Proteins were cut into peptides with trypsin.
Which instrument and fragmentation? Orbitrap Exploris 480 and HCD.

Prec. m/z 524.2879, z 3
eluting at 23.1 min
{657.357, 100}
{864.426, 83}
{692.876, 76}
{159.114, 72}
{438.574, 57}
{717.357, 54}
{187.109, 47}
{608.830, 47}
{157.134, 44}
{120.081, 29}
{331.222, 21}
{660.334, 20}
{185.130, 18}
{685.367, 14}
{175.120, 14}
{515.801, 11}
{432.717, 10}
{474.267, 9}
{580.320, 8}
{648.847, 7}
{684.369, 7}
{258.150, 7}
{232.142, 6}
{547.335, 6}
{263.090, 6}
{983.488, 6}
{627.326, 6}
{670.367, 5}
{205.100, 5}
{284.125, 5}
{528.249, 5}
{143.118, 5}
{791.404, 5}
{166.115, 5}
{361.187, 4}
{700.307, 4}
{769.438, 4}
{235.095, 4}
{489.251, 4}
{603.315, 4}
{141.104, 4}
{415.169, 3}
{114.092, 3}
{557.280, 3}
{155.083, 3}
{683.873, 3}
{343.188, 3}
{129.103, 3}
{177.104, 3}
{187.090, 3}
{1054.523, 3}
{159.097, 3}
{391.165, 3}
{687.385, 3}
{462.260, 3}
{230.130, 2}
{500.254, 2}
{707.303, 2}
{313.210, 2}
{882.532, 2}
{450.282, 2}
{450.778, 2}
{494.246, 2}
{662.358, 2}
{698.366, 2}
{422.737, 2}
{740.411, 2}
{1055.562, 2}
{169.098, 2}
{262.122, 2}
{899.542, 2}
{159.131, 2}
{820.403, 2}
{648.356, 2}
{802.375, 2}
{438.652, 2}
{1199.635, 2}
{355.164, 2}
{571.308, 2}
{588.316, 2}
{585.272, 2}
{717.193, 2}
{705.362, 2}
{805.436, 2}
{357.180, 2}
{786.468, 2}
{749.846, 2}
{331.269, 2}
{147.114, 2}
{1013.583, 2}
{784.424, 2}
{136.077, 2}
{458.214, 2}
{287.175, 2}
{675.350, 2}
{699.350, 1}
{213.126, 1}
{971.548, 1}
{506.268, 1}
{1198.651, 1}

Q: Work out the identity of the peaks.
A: 175.120 = y1 +R, 331.222 = y2 +R, 166.115 = y2++, 687.385 = y5 +IQD, 786.468 = y6 +V, 899.542 = y7 +L, 450.282 = y7++, 515.801 = y8++ +M, 580.320 = y9++ +E, 608.830 = y10++ +G, 657.357 = y11++ +P, 438.574 = y11+++, 692.876 = y12++ +A, 187.109 = b2 +SV, 258.150 = b3 +A, 313.210 = y2-H2O, 557.280 = y4-NH3, 670.367 = y5-NH3, 769.438 = y6-NH3, 882.532 = y7-NH3, 571.308 = y9-H2O++, 1198.651 = y10-H2O, 1199.635 = y10-NH3, 648.356 = y11-H2O++, 648.847 = y11-NH3++, 683.873 = y12-H2O++, 684.369 = y12-NH3++, 169.098 = b2-H2O, 159.114 = a2, 155.083 = int. PG, 284.125 = int. PGE, 355.164 = int. APGE, 357.180 = int. IQD, 415.169 = int. PGEM, 528.249 = int. PGEML

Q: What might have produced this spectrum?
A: SVAPGEMLVIQDRR (99%)
Probable co-eluting peptide: AIFGGEIEGR, charge 2, m/z 524.78; its peaks: 185.130 = b2, 232.142 = y2, 361.187 = y3, 474.267 = y4, 603.315 = y5, 660.334 = y6, 717.357 = y7, 864.426 = y8